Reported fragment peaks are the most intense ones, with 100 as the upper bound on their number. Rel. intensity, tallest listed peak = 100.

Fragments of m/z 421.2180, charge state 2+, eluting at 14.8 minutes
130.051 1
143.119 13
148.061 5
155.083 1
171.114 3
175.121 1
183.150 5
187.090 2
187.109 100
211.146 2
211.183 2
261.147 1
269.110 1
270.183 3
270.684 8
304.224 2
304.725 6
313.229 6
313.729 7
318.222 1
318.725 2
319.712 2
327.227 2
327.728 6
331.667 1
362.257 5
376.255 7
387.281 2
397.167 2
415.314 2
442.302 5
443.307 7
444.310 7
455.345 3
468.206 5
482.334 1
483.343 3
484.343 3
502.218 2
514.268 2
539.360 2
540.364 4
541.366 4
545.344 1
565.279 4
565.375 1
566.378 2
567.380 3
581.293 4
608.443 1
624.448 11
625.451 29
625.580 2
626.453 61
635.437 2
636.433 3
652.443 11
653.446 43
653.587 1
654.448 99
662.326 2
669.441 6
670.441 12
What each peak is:
130.051 y1-H2O
148.061 y1
261.147 y2
269.110 b2
397.167 b3
468.206 b4
581.293 b5
Putative peptide: MHQAIIE 0.45

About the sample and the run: The biological material was derived from Desulfofundulus sp. TPOSR. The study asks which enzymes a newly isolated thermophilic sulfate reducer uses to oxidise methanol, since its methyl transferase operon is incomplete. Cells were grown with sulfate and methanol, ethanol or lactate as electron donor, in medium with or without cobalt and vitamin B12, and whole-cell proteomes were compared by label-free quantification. Conditions of this sample: strain: TPOSR (DSM 110707); genome: GCF_011393055.1; material: cells; treatment: methanol (20 mM) as electron donor; time: mid-exponential phase. Enzyme: trypsin. Fragmentation: HCD; instrument: Orbitrap Exploris 480.